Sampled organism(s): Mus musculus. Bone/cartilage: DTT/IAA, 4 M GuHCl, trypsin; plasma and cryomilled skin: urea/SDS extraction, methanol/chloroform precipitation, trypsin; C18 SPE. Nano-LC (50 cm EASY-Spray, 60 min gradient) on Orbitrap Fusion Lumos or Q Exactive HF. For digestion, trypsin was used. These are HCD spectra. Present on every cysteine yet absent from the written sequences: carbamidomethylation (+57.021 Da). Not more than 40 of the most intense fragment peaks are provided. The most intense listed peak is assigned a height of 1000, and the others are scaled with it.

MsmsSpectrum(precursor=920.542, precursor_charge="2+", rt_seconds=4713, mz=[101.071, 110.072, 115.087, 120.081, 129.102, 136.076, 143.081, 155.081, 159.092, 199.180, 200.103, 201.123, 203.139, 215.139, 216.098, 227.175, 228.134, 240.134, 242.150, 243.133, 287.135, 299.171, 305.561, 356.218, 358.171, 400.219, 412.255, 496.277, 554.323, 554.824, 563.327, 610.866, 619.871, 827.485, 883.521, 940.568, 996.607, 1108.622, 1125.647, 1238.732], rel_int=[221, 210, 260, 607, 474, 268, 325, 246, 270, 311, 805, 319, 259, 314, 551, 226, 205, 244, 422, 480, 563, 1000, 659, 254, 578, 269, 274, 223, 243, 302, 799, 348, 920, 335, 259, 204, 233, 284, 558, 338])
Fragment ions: [(203.14, "y2 +AL"), (200.10, "b2 +QA"), (299.17, "b3 +V"), (412.26, "b4 +I"), (883.52, "b8"), (996.61, "b9 +I"), (1125.65, "b10 +E"), (563.33, "b10^2"), (1238.73, "b11 +I"), (619.87, "b11^2"), (496.28, "b5-NH3"), (1108.62, "b10-NH3"), (554.32, "b10-H2O^2"), (610.87, "b11-H2O^2"), (101.07, "a1"), (115.09, "int(AA-CO)"), (143.08, "int(AA)"), (199.18, "int(LI-CO)"), (201.12, "int(IS)"), (215.14, "int(IT)"), (216.10, "int(SGA)"), (227.18, "int(LI)"), (243.13, "int(EL)"), (287.14, "int(SGAA)"), (356.22, "int(ELI)"), (554.82, "b10-H2O^2 M+1")]
Assignment: QAVITKELIEIISGAAAL
Match probability: 90%
Mods: none
Explained intensity: 68%
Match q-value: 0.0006
Neutral mass: 1839.069 Da